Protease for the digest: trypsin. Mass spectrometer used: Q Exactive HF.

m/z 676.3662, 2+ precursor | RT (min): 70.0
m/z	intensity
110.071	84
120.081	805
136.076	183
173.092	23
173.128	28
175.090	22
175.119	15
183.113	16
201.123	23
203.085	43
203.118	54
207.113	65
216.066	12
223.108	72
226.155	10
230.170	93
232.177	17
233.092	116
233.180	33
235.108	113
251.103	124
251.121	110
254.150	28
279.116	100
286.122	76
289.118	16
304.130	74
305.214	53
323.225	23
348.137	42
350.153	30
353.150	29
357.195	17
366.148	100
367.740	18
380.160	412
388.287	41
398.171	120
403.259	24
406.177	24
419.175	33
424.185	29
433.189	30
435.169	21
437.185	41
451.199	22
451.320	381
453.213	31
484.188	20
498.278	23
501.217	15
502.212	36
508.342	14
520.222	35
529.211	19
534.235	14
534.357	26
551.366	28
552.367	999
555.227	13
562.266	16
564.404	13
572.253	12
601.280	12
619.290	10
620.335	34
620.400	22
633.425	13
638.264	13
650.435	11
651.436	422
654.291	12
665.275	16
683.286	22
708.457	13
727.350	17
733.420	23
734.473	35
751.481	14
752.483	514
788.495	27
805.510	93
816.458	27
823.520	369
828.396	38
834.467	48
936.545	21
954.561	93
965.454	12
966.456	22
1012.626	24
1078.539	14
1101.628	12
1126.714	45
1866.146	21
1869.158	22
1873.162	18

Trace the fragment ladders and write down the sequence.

Precursor m/z 676.3662 at 2+ works out to 1350.718 Da neutral mass.

The y ladder begins at 19.018 (water plus a proton) and is read from the C-terminus:
y1 451.320: +432.302 = K(+304.21)
y2 552.367: +101.047 = T
y3 651.436: +99.069 = V
y4 752.483: +101.047 = T
y5 823.520: +71.037 = A
y6 954.561: +131.041 = M
y7 1101.628: +147.067 = F
Gap from the last y ion to MH+: 250.10 = a mass that would fit S + Y

Beginning at a proton (1.007), read the b ions from the N-terminus:
b2 251.103: +250.096 = a mass that would fit S + Y
b3 398.171: +147.068 = F
b4 529.211: +131.040 = M

These singly charged ions give only part of the sequence: <250.096>FMATVTK[TMTpro].

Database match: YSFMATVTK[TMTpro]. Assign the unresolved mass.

Gap 250.096 -> YS (250.095)
The whole peptide comes to 1350.718 Da, against 1350.718 measured.

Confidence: high
Identified fragments: 451.320 -> y1; 552.367 -> y2; 651.436 -> y3; 752.483 -> y4; 823.520 -> y5; 954.561 -> y6; 1101.628 -> y7; 251.103 -> b2; 398.171 -> b3; 529.211 -> b4; 534.357 -> y2-H2O; 633.425 -> y3-H2O; 734.473 -> y4-H2O; 367.740 -> y4-H2O 2+; 805.510 -> y5-H2O; 403.259 -> y5-H2O 2+; 936.545 -> y6-H2O; 233.092 -> b2-H2O; 380.160 -> b3-H2O; 683.286 -> b6-H2O; 223.108 -> a2; 501.217 -> a4; 173.092 -> AT internal; 173.128 -> TV-CO internal; 175.090 -> MA-CO internal; 183.113 -> TV-H2O internal; 201.123 -> TV internal; 203.085 -> MA internal; 207.113 -> SF-CO internal; 235.108 -> SF internal; 251.121 -> FM-CO internal; 279.116 -> FM internal; 286.122 -> MAT-H2O internal; 304.130 -> MAT internal; 348.137 -> SFM-H2O internal; 350.153 -> FMA internal; 366.148 -> SFM internal; 437.185 -> SFMA internal; 451.199 -> FMAT internal; 120.081 -> immonium F; 136.076 -> immonium Y; 305.214 -> whole tag